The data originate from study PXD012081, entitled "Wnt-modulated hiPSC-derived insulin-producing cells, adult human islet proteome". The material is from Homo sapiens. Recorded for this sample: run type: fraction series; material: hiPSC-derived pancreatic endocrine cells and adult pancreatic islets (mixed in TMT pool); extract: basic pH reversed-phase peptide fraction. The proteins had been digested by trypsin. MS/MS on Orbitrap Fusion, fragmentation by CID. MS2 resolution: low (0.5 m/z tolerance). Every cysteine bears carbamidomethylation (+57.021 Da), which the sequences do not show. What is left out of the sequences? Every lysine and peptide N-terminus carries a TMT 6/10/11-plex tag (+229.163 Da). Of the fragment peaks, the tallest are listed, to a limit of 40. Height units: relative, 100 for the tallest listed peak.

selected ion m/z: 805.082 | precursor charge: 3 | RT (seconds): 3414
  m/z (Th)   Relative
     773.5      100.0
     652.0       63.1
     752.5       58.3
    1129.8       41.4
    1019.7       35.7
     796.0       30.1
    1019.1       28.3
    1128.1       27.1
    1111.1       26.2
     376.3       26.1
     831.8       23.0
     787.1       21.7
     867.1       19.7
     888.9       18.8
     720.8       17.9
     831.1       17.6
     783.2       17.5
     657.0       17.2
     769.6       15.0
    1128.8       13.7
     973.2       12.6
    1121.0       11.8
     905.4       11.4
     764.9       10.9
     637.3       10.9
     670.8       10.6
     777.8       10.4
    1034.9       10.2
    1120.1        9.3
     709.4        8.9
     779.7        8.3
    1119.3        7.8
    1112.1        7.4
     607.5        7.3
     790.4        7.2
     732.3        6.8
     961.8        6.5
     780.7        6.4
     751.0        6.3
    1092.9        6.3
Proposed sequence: DYEN(deam)DEDVNKQLDK
Confidence in the match: 0.98
Modified residues: deamidation on N4 | Formula: C95[13C]12H168N21[15N]3O38 | Calculated monoisotopic mass: 2412.2265 Da | Intensity explained: 49% | Backbone bonds with an ion: 10 of 13 | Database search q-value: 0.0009 | Protein: Trafficking protein particle complex subunit 3 (TRAPPC3, O43617) | Stretches of unproven order: Y2-E3, V8-K10
Peak annotations:
376.3,y1
637.3,b3
652.0,y7 2+
709.4,y8 2+
732.3,y4
752.5,b4
764.9,y9-H2O 2+
773.5,y9 2+
831.8,y10 2+
888.9,y11 2+
905.4,b11 2+
961.8,b12 2+
1019.7,b13 2+
1034.9,y13 2+